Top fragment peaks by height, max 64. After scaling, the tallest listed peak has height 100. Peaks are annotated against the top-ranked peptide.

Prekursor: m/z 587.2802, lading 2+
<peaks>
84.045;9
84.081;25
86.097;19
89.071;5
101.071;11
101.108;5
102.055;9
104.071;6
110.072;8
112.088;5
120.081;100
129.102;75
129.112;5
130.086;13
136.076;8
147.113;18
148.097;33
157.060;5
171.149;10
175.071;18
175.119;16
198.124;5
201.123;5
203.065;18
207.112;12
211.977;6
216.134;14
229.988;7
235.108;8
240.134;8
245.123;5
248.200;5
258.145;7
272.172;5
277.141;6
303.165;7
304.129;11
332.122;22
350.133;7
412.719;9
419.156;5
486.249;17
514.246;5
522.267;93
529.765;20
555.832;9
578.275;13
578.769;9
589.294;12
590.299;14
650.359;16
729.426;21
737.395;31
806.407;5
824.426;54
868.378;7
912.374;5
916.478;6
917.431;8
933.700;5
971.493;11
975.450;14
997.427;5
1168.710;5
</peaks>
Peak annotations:
175.119 y1
522.267 y4
650.359 y5
737.395 y6
824.426 y7
412.719 y7++
971.493 y8
486.249 y8++
529.765 y9++
203.065 b2
350.133 b3
245.123 y2-NH3
806.407 y7-H2O
332.122 b3-H2O
419.156 b4-H2O
175.071 a2
578.275 prec-H2O++
578.769 prec-NH3++
198.124 SK-H2O internal
207.112 SF-CO internal
216.134 SK internal
235.108 SF internal
303.165 SSK internal
84.081 imm. K-NH3
101.108 imm. K
112.088 imm. R-NH3
120.081 imm. F
129.112 imm. R
136.076 imm. Y
Candidate: DSFSSKPYSR (prob. 99%)
Modifications: none | Mass error: -0.3 ppm | Order not shown by the fragments: P7-S9

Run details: In terms of species, the sample is from Arabidopsis thaliana. Recorded for this sample: material: seedlings; time: 8 days growth, 6 h biotin labelling; medium: liquid medium; extract: streptavidin-purified biotinylated proteins, on-bead trypsin digest. The digest was prepared with trypsin. Run on Q Exactive Plus.